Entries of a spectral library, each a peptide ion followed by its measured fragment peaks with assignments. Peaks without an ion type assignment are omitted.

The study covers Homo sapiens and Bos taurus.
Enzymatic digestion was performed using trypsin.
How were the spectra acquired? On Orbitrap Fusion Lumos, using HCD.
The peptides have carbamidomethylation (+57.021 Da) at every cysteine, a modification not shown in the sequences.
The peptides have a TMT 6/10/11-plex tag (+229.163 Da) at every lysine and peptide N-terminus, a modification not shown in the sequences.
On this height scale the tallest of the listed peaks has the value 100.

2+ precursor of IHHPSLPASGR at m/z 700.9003
(110.071,12) (immonium H)
(169.097,5) (int(PA))
(175.119,15) (y1)
(230.170,100) (cleaved tag)
(235.119,11) (int(HP))
(247.130,9) (int(HH-CO))
(256.130,5) (int(PAS))
(275.125,13) (int(HH))
(313.150,4) (int(PASG))
(315.259,34) (a1)
(343.254,44) (b1)
(452.318,17) (a2)
(470.236,22) (y5-NH3)
(480.313,50) (b2)
(487.262,19) (y5)
(589.378,12) (a3)
(600.348,8) (y6)
(617.372,18) (b3)
(687.381,4) (y7)
(692.389,6) (precursor-NH3^2+)
(766.421,7) (y8-H2O)
(767.405,6) (y8-NH3)
(784.432,87) (y8)
(903.482,6) (y9-H2O)
(914.543,4) (b6)
(921.492,17) (y9)
(922.492,19) (y9 isotope)
(1041.527,4) (y10-NH3)
(1058.549,12) (y10)
(1059.551,13) (y10 isotope)
Confidence: firm

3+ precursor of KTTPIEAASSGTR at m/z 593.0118
(158.092,8) (y1-NH3)
(175.119,22) (y1)
(230.170,92) (cleaved tag)
(259.140,10) (y2-NH3)
(294.217,15) (b1^2+)
(340.187,10) (int(PIE))
(344.741,28) (b2^2+)
(386.260,16) (b3-H2O^2+)
(395.265,62) (b3^2+)
(403.193,8) (y4-NH3)
(411.223,8) (int(PIEA))
(420.220,9) (y4)
(500.334,18) (b5^2+)
(507.251,18) (y5)
(564.854,55) (b6^2+)
(578.289,26) (y6)
(587.427,18) (b1)
(600.373,44) (b7^2+)
(635.890,9) (b8^2+)
(649.325,66) (y7)
(688.474,9) (b2)
(760.357,13) (y8-H2O)
(761.526,10) (a3)
(778.367,60) (y8)
(789.522,13) (b3)
(891.451,27) (y9)
(970.494,8) (y10-H2O)
(988.504,100) (y10)
(1089.552,13) (y11)
(1190.598,20) (y12)
Confidence: firm

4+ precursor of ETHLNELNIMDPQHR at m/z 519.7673
(110.071,6) (immonium H)
(175.119,13) (y1)
(200.139,3) (int(LN-CO))
(216.098,2) (int(NE-CO))
(226.082,3) (int(NE-H2O))
(226.118,2) (int(PQ))
(228.134,4) (int(LN))
(230.170,3) (cleaved tag)
(244.092,5) (int(NE))
(269.148,7) (y4^2+)
(295.151,7) (y2-NH3)
(299.163,16) (b3^2+)
(312.177,12) (y2)
(331.217,2) (a1)
(339.166,3) (int(LNE-H2O))
(355.705,8) (b4^2+)
(357.176,6) (int(LNE))
(359.212,6) (b1)
(363.177,4) (int(PQH))
(403.721,2) (b5-H2O^2+)
(412.726,37) (b5^2+)
(423.209,4) (y3-NH3)
(440.236,12) (y3)
(460.260,14) (b2)
(468.242,3) (b6-H2O^2+)
(468.734,2) (b6-NH3^2+)
(469.236,2) (b6-NH3^2+ isotope)
(471.219,2) (int(NELN))
(477.247,72) (b6^2+)
(533.789,20) (b7^2+)
(537.288,100) (y4)
(569.324,7) (a3)
(579.308,3) (b3-H2O)
(582.299,7) (b8-NH3^2+)
(590.811,22) (b8^2+)
(597.318,40) (b3)
(647.353,2) (b9^2+)
(647.853,2) (b9^2+ isotope)
(652.315,9) (y5)
(682.407,4) (a4)
(710.402,18) (b4)
(783.355,7) (y6)
(824.445,4) (b5)
(953.486,5) (b6)
Confidence: firm